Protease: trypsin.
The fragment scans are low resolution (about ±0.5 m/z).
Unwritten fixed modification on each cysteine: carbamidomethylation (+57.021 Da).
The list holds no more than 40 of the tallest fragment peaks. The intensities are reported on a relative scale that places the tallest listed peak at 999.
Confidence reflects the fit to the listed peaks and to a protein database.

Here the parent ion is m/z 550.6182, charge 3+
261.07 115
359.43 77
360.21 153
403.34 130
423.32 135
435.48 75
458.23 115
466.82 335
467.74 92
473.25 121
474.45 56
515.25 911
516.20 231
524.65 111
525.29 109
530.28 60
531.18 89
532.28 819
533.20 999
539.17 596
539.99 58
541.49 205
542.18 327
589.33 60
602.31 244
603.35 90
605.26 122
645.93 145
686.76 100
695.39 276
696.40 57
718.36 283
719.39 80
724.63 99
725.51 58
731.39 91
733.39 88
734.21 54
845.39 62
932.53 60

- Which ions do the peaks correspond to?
  - 261.07: y(2)
- 360.21: y(3)
- 403.34: b(8)++
- 423.32: y(7)++
- 466.82: y(8)++
- 473.25: y(4)
- 524.65: b(10)++
- 530.28: b(5)-H2O
- 589.33: b(11)++
- 602.31: y(5)
- 603.35: y(5) iso1
- 605.26: b(6)
- 645.93: b(12)++
- 695.39: b(13)++
- 718.36: b(7)
- 719.39: b(7) iso1
- 731.39: y(6)
- 733.39: y(13)++
- 845.39: y(7)
- 932.53: y(8)

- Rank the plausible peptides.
  1) LADFTGLSNEELVNK [99%]